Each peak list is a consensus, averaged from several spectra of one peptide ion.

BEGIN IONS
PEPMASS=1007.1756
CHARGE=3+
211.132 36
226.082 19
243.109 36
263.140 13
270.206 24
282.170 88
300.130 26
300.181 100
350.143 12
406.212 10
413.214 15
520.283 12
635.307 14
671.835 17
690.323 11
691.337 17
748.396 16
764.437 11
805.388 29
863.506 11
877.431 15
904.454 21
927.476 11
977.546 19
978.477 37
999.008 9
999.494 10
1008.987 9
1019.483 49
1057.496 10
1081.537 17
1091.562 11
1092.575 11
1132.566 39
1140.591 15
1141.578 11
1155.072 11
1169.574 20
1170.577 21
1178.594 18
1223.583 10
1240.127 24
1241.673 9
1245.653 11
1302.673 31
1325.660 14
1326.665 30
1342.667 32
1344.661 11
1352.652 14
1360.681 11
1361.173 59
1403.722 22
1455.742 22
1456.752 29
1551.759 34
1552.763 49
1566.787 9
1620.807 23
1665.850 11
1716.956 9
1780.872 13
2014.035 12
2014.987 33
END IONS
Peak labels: 520.28 = y4; 635.31 = y5 +D; 748.40 = y6 +I; 877.43 = y7 +E; 978.48 = y8 +T; 1091.56 = y9 +L; 1178.59 = y10 +S; 1325.66 = y11 +F; 1551.76 = y13 +PE; 1361.17 = y23(2+); 1352.65 = y23-NH3(2+); 263.14 = b5-NH3(2+); 350.14 = int. PHD; 1092.58 = y9 iso1; 1552.76 = y13 iso1
Potential peptides:
  LGKN[+0.9840]QGLFFPHDLPEFSLTEIDEMLK 0.90
Mods: deamidation on N4; Matched intensity: 23%

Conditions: The sample was sourced from Escherichia coli. Fragmentation was done with HCD.